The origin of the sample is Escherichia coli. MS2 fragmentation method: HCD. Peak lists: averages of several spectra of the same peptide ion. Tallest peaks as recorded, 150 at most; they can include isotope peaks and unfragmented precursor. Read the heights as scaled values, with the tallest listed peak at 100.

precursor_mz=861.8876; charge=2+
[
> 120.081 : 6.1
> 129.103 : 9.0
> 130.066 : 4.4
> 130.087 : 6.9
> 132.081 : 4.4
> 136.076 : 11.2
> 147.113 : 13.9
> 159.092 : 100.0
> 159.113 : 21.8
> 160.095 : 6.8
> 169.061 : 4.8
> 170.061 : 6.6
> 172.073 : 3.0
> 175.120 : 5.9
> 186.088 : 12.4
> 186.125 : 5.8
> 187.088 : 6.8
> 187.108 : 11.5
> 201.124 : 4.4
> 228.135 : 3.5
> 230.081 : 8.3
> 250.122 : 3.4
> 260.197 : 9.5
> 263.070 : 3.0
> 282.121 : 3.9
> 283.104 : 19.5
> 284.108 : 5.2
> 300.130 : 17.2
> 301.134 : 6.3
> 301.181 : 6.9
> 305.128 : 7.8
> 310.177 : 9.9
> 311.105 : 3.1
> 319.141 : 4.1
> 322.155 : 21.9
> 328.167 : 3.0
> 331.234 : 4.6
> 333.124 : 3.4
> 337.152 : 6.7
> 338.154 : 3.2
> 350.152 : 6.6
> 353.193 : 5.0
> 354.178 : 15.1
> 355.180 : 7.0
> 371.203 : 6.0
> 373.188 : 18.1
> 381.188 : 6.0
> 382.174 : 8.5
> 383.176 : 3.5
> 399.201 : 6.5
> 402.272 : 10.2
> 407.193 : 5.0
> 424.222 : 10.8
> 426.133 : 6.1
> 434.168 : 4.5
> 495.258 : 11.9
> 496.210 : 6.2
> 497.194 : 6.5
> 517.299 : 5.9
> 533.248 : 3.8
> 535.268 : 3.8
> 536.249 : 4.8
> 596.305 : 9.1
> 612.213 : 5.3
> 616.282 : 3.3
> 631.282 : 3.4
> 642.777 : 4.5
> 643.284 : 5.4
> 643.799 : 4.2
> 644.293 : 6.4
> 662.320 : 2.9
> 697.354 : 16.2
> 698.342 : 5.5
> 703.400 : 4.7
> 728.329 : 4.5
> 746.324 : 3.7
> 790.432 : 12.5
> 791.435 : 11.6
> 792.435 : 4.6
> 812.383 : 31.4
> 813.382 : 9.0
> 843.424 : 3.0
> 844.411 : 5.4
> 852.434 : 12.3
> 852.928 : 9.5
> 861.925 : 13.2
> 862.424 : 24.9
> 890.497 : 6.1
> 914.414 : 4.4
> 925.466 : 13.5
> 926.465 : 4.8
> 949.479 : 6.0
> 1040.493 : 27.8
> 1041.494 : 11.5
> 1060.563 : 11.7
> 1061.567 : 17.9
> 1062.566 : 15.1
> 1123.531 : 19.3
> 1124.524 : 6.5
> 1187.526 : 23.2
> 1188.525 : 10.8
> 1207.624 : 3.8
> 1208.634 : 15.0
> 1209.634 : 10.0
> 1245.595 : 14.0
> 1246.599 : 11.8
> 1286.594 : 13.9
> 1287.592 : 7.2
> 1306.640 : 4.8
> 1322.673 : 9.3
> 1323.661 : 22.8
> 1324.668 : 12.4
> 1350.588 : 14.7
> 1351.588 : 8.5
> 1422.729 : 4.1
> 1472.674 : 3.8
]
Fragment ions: 147.11: y1 +K; 310.18: y2 +Y; 424.22: y3 +N; 495.26: y4 +A; 596.31: y5 +T; 697.35: y6 +T; 812.38: y7 +D; 925.47: y8 +I; 1040.49: y9 +D; 1187.53: y10 +M[Oxidation]; 1350.59: y11 +Y; 187.11: b2 +SV; 373.19: b3 +W; 536.25: b4 +Y; 129.10: y1-H2O; 130.09: y1-NH3; 407.19: y3-NH3; 1123.53: y10-CH4SO; 1286.59: y11-CH4SO; 1472.67: y12-CH4SO; 159.11: a2; 426.13: internal YM[Oxidation]D; 497.19: internal WYM[Oxidation]; 612.21: internal WYM[Oxidation]D; 136.08: imm. Y; 159.09: imm. W; 160.10: imm. W M+1; 813.38: y7 M+1; 926.47: y8 M+1; 1041.49: y9 M+1; 1124.52: y10-CH4SO M+1; 1188.53: y10 M+1; 1287.59: y11-CH4SO M+1; 1351.59: y11 M+1
Rank 1: SVWYM[Oxidation]DIDTTANYK (0.99)
PTMs: oxidation on M5 | Elemental formula: C77H111N17O26S | Protein: Outer membrane protein W (ompW, P0A915) | Organism: Escherichia coli